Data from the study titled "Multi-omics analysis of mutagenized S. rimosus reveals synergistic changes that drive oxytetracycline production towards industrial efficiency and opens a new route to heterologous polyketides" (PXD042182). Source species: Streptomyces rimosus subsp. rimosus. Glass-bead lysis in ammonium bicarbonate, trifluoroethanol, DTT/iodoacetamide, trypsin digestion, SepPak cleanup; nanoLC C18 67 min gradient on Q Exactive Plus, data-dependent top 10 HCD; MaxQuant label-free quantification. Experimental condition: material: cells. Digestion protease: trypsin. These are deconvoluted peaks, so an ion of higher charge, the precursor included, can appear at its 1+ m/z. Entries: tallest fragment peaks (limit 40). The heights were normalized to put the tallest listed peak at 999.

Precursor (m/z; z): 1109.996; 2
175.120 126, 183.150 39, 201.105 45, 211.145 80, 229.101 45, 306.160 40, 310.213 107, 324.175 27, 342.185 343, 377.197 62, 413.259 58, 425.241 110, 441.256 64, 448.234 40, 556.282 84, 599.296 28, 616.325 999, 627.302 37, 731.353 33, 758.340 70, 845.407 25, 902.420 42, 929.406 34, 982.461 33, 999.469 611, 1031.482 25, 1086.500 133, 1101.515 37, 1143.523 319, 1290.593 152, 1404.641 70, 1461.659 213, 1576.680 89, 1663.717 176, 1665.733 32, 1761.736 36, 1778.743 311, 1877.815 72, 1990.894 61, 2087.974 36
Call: MPLVDSN[Deamidated]GNFGSPGNDPAAAMR, very high
Mods: deamidation on N7
Formula: C92H143N27O33S2
Calculated mass: 2217.9783 Da
Share of listed intensity explained: 95%
Backbone bonds with an ion: 18 of 21
Source protein: DNA gyrase subunit A (gyrA2, A0ABY3Z2N0)
Interpreted peaks: y1 at 175.120, internal PL-CO at 183.150, a2 at 201.105, internal PL at 211.145, b2 at 229.101, y2 at 306.160, internal PLV at 310.213, b3-H2O at 324.175, b3 at 342.185, y3 at 377.197, a4 at 413.259, internal PLVD at 425.241, b4 at 441.256, y4 at 448.234, b5 at 556.282, y6-NH3 at 599.296, y6 at 616.325, internal PLVDSN[Deamidated] at 627.302, y7 at 731.353, b7 at 758.340, y9 at 902.420, b9 at 929.406, y10 at 999.469, y11 at 1086.500, y12 at 1143.523, y13 at 1290.593, y14 at 1404.641, y15 at 1461.659, y16 at 1576.680, y17 at 1663.717, y18 at 1778.743, y19 at 1877.815, y20 at 1990.894